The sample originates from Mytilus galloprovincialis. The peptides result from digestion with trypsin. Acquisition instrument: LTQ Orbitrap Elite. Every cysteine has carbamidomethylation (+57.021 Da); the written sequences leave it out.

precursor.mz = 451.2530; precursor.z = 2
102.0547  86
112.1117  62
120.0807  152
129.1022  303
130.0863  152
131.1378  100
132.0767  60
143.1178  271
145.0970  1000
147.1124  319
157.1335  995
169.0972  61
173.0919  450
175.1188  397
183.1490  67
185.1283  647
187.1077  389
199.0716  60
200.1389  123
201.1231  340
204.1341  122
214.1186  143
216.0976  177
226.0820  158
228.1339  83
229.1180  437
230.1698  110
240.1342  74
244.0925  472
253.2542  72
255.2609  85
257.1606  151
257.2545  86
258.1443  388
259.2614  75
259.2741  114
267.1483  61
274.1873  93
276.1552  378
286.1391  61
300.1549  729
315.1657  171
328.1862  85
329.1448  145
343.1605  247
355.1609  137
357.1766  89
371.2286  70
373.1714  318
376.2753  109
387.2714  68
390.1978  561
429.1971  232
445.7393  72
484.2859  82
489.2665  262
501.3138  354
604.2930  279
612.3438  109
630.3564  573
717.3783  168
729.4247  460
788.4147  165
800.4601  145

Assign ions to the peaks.
| m/z | ion |
|---|---|
| 147.1124 | y1 |
| 276.1552 | y2 |
| 390.1978 | y3 |
| 489.2665 | y4 |
| 604.2930 | y5 |
| 717.3783 | y6 |
| 788.4147 | y7 |
| 185.1283 | b2 |
| 129.1022 | y1-H2O |
| 130.0863 | y1-NH3 |
| 258.1443 | y2-H2O |
| 373.1714 | y3-NH3 |
| 157.1335 | a2 |
| 300.1549 | internal ALD |
| 328.1862 | internal LDV |
| 329.1448 | internal DVN |
| 343.1605 | internal VNE |
| 102.0547 | Imm-E |

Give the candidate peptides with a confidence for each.
IALDVNEK
Confidence: 99%
Not ruled out: none